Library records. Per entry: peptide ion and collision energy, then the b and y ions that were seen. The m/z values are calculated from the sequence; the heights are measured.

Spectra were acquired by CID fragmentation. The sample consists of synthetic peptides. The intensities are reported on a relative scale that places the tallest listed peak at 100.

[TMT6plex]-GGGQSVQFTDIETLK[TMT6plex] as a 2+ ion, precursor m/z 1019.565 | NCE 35
(1751.938, 3.00) y14
(1694.916, 4.00) y13
(1662.854, 18.99) b14
(1637.895, 2.00) y12
(1549.770, 10.00) b13
(1509.836, 14.00) y11
(1448.722, 29.00) b12
(1422.804, 11.00) y10
(1323.736, 30.00) y9
(1319.679, 16.00) b11
(1206.595, 96.00) b10
(1195.677, 28.00) y8
(1091.568, 18.01) b9
(1048.609, 23.00) y7
(990.521, 35.01) b8
(947.561, 18.99) y6
(876.472, 2.00) y14 2+
(847.962, 13.00) y13 2+
(843.452, 42.99) b7
(832.534, 100.00) y5
(819.451, 2.00) y12 2+
(719.450, 20.00) y4
(715.394, 31.01) b6
(662.372, 3.00) y9 2+
(616.325, 27.00) b5
(598.342, 6.00) y8 2+
(590.407, 33.01) y3
(529.293, 16.00) b4
(489.360, 14.00) y2
(401.235, 3.00) b3
(376.276, 29.00) y1
(344.213, 2.00) b2
(287.192, 1.00) b1

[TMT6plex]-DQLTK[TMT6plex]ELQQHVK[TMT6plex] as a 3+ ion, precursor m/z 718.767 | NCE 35
(1542.889, 3.17) b9
(1414.831, 3.17) b8
(1286.772, 6.35) b7
(1173.688, 14.28) b6
(1110.647, 9.52) y7
(1044.645, 3.17) b5
(981.604, 17.46) y6
(905.551, 57.13) y11 2+
(890.012, 38.09) b11 2+
(868.520, 15.87) y5
(841.522, 33.33) y10 2+
(840.478, 88.87) b10 2+
(784.980, 15.87) y9 2+
(771.948, 100.00) b9 2+
(740.462, 14.28) y4
(734.456, 7.93) y8 2+
(707.919, 49.19) b8 2+
(687.387, 42.85) b4
(643.890, 65.09) b7 2+
(612.403, 53.96) y3
(587.348, 71.44) b6 2+
(586.340, 15.87) b3
(555.827, 3.17) y7 2+
(522.826, 22.22) b5 2+
(491.306, 12.70) y6 2+
(475.344, 52.39) y2
(473.256, 14.28) b2
(376.276, 77.78) y1
(345.197, 36.50) b1

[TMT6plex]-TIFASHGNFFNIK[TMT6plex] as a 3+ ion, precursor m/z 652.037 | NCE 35
(1068.604, 14.00) y7
(1011.582, 10.00) y6
(943.520, 2.00) b7
(897.540, 17.00) y5
(886.498, 9.00) b6
(812.446, 2.00) y12 2+
(789.917, 26.00) b12 2+
(755.904, 2.00) y11 2+
(750.471, 60.99) y4
(749.440, 31.01) b5
(733.375, 47.00) b11 2+
(682.370, 1.00) y10 2+
(676.353, 30.00) b10 2+
(662.407, 30.00) b4
(603.403, 100.00) y3
(602.819, 39.99) b9 2+
(591.370, 6.00) b3
(529.285, 39.99) b8 2+
(506.295, 4.00) y6 2+
(489.360, 25.00) y2
(472.264, 28.00) b7 2+
(449.273, 1.00) y5 2+
(444.302, 10.00) b2
(443.753, 9.00) b6 2+
(376.276, 37.01) y1
(375.739, 3.00) y4 2+
(331.218, 2.00) b1

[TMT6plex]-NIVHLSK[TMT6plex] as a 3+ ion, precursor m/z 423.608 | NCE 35
(713.451, 4.00) y4
(693.424, 10.00) b4
(576.392, 45.00) y3
(556.366, 62.99) b3
(463.308, 66.99) y2
(457.297, 14.00) b2
(447.274, 9.00) b6 2+
(403.758, 14.00) b5 2+
(376.276, 13.00) y1
(357.229, 22.00) y4 2+
(347.216, 100.00) b4 2+
(344.213, 1.00) b1
(288.700, 2.00) y3 2+

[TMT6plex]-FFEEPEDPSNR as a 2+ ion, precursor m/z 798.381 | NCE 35
(1220.567, 1.00) b8
(1219.523, 3.00) y10
(1123.515, 99.02) b7
(1072.454, 1.00) y9
(1008.488, 7.00) b6
(943.412, 4.00) y8
(814.369, 8.00) y7
(782.392, 17.00) b4
(653.350, 8.00) b3
(588.274, 4.00) y5
(524.307, 2.00) b2
(473.247, 100.00) y4
(377.239, 3.00) b1

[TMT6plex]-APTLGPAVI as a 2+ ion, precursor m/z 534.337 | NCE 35
(837.503, 50.00) b7
(669.413, 16.67) b5
(612.392, 33.34) b4
(569.366, 33.34) y6
(499.308, 50.00) b3
(456.282, 100.00) y5
(302.207, 33.34) y3

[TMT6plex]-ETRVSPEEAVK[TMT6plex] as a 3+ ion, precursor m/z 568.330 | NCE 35
(1327.706, 4.00) b10
(1228.637, 2.00) b9
(1157.600, 2.00) b8
(1087.620, 3.00) y8
(1028.557, 3.00) b7
(988.551, 5.00) y7
(901.519, 20.00) y6
(804.466, 9.00) y5
(802.462, 6.00) b5
(715.430, 2.00) b4
(675.424, 52.98) y4
(672.888, 100.00) y10 2+
(664.356, 39.99) b10 2+
(616.362, 11.00) b3
(614.822, 45.00) b9 2+
(579.304, 79.98) b8 2+
(546.381, 74.02) y3
(544.313, 3.00) y8 2+
(514.782, 77.00) b7 2+
(494.779, 4.00) y7 2+
(475.344, 56.98) y2
(460.260, 5.00) b2
(451.263, 16.00) y6 2+
(450.261, 5.00) b6 2+
(402.737, 3.00) y5 2+
(401.735, 30.00) b5 2+
(376.276, 72.02) y1
(359.213, 28.00) b1
(358.219, 11.00) b4 2+
(308.684, 23.00) b3 2+
(188.642, 1.00) y1 2+

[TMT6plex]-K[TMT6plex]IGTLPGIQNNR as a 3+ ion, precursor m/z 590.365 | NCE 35
(1238.824, 1.00) b8
(1182.659, 3.00) y11
(1069.575, 7.00) y10
(1012.553, 3.00) y9
(971.665, 11.00) b5
(911.506, 6.00) y8
(858.581, 6.00) b4
(798.422, 100.00) y7
(757.534, 1.00) b3
(740.966, 4.00) b10 2+
(701.369, 14.00) y6
(700.512, 1.00) b2
(683.945, 17.00) b9 2+
(644.347, 4.00) y5
(619.915, 11.00) b8 2+
(563.373, 17.00) b7 2+
(534.863, 3.00) b6 2+
(531.263, 7.00) y4
(486.336, 46.00) b5 2+
(456.257, 3.00) y8 2+
(429.794, 50.98) b4 2+
(403.205, 3.00) y3
(399.714, 21.00) y7 2+
(379.270, 14.00) b3 2+
(350.760, 7.00) b2 2+
(294.218, 9.00) b1 2+
(289.162, 1.00) y2
(175.119, 1.00) y1